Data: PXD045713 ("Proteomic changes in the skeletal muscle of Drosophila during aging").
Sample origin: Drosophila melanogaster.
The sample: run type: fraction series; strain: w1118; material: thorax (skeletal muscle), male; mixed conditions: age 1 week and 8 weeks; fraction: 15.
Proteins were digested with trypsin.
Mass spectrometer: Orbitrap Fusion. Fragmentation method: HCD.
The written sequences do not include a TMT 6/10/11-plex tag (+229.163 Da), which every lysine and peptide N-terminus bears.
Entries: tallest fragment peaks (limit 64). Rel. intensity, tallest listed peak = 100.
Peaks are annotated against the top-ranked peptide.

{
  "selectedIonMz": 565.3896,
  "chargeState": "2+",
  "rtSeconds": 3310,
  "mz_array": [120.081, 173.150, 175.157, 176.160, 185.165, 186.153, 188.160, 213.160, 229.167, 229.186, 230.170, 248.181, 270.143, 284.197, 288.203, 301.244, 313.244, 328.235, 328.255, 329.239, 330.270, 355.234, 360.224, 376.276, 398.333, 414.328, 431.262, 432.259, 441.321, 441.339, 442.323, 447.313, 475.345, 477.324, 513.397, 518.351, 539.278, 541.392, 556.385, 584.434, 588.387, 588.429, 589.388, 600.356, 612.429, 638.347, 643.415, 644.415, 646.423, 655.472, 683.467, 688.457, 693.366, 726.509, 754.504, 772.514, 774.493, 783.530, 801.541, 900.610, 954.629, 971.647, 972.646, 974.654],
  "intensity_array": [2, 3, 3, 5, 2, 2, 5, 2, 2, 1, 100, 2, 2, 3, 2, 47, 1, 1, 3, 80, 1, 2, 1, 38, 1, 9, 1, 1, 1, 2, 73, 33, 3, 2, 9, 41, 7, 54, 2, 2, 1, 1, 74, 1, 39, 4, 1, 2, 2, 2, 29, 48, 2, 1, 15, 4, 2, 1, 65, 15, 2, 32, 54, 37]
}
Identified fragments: cleaved tag 230.170 | b1+ 329.239 | y4+ 589.388 | b2+ 442.323 | y6+ 801.541 | b3+ 541.392 | y5+ 688.457 | a1+ 301.244 | y3+ 518.351 | b4+ 612.429 | y1+ 376.276 | y2+ 447.313 | b5+ 683.467 | b6+ 754.504 | a2+ 414.328 | a3+ 513.397 | LVA internal 284.197 | LV internal 213.160 | LV-CO internal 185.165 | a4+ 584.434 | a5+ 655.472 | p-H2O++ 556.385 | LVAA internal 355.234 | a6+ 726.509
Peptide: VLVAAAK
Certainty: 99%
Elemental formula: C47[13C]8H98N10[15N]2O12 | Mass error: +0.9 ppm | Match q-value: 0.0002 | From protein: V-type proton ATPase subunit a (Vha100-1, Q9XZ10) | Organism: Drosophila melanogaster | Stretches of unproven order: none